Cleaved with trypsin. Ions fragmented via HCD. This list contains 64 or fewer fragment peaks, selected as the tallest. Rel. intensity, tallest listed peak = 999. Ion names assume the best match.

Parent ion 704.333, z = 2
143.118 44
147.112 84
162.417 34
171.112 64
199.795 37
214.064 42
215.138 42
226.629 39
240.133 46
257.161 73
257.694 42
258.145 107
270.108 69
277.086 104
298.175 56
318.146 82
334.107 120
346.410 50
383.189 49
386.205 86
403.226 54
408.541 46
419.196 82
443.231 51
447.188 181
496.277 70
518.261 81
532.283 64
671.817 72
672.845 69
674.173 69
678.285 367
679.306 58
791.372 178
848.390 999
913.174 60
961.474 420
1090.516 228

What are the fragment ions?
y1 147.112, y3 403.226, y5 678.285, y6 791.372, y7 848.390, y8 961.474, y9 1090.516, b2 171.112, b3 318.146, b4 447.188, y2-H2O 257.161, y2-NH3 258.145, y3-NH3 386.205, b4-CH4SO 383.189, b5-CH4SO 496.277, a2 143.118, a4 419.196, int. M[Oxidation]E 277.086, int. GM[Oxidation]E 334.107

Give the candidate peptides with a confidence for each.
LGM[Oxidation]ELGLC[Carbamidomethyl]DQQK [99%]

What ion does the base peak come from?
At m/z 848.390 the ion is y7, which denotes the last 7 residues (GLCDQQK), charge 1+.

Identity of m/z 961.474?
Peak at m/z 961.474, assigned y8: the last 8 residues (LGLCDQQK), charge 1+.

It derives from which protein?
Mannose-6-phosphate isomerase (manA, Q6MJ64, Bdellovibrio bacteriovorus), residues 58 to 69.

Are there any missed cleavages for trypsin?
No.